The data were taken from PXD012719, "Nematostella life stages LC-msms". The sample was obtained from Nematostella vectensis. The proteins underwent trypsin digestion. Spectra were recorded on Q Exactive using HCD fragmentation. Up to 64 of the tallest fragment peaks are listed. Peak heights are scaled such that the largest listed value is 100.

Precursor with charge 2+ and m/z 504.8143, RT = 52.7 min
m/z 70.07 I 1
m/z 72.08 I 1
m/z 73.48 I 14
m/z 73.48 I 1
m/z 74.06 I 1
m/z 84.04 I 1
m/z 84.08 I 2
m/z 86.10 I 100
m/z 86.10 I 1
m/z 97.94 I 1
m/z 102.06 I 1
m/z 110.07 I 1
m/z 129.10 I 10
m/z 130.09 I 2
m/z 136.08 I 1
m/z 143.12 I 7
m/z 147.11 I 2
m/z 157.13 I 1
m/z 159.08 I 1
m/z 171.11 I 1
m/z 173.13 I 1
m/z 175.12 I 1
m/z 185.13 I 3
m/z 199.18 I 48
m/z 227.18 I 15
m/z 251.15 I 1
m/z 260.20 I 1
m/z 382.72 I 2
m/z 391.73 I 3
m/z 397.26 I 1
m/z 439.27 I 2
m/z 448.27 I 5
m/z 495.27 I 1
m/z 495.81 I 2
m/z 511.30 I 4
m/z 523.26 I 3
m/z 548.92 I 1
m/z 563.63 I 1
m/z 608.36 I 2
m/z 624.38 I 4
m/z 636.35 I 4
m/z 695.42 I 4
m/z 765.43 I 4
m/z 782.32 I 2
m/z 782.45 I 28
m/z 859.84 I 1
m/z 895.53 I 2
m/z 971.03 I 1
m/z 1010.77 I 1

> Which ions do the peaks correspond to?
147.11 = y1 +K, 260.20 = y2 +L, 397.26 = y3 +H, 511.30 = y4 +N, 624.38 = y5 +I, 695.42 = y6 +A, 782.45 = y7 +S, 391.73 = y7²⁺, 895.53 = y8 +L, 448.27 = y8²⁺, 227.18 = b2 +IL, 129.10 = y1-H2O, 130.09 = y1-NH3, 382.72 = y7-H2O²⁺, 439.27 = y8-H2O²⁺, 199.18 = a2, 495.81 = precursor-H2O²⁺, 157.13 = internal AI-CO, 159.08 = internal SA, 185.13 = internal AI, 251.15 = internal HL, 84.08 = imm(K-NH3), 86.10 = imm(L/I), 110.07 = imm(H)

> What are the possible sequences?
ILSAINHLK
Assignment confidence: secure

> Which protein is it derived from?
Uncharacterized protein (NEMVEDRAFT_v1g245153, A7SGM0), residues 136 to 144.